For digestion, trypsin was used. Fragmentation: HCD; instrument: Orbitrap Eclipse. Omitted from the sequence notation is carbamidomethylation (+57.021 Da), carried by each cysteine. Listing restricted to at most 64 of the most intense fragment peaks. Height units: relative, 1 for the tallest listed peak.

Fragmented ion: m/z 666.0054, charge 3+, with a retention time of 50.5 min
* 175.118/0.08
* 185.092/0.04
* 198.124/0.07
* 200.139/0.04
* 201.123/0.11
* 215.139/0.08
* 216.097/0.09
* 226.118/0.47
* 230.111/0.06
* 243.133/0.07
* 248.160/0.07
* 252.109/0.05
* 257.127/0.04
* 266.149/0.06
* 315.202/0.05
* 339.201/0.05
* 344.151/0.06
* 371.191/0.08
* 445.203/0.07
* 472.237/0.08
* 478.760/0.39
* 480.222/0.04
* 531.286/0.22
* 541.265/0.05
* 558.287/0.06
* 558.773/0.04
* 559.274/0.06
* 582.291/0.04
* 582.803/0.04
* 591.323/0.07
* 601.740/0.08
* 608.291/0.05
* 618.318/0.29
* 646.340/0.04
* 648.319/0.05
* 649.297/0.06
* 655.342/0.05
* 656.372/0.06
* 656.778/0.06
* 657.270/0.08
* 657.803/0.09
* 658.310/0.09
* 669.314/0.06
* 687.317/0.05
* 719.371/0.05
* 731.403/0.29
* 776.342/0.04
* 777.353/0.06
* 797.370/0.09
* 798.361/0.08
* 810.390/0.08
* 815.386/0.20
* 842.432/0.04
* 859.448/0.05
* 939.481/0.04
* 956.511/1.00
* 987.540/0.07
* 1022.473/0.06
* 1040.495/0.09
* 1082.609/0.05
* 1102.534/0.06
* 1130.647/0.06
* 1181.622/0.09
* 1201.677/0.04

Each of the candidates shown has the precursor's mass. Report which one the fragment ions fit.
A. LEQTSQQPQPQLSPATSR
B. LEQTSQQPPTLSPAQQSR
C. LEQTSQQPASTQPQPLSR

Candidate A: LEQTSQQPQPQLSPATSR. Count of matched b and y ions: 16 for A, 11 for B and 10 for C.

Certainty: high, 99%
Peaks accounted for:
956.511,y_9
226.118,internal QP
478.760,y_9++
618.318,y_6
731.403,y_7
531.286,y_5
815.386,b_7
201.123,internal LS
216.097,internal SQ
1181.622,y_11
1040.495,b_9
797.370,b_7-H2O
371.191,b_3
215.139,a_2
798.361,b_7-NH3
175.118,y_1
472.237,b_4
198.124,internal QP-CO
445.203,internal QTSQ
243.133,b_2
559.274,b_5
266.149,y_5++
230.111,internal QT
669.314,b_6-H2O
541.265,b_5-H2O
655.342,y_12++
339.201,internal PQL
719.371,y_13++
582.803,y_11-NH3++
842.432,y_8-NH3
646.340,y_12-H2O++
185.092,internal SP
939.481,y_9-NH3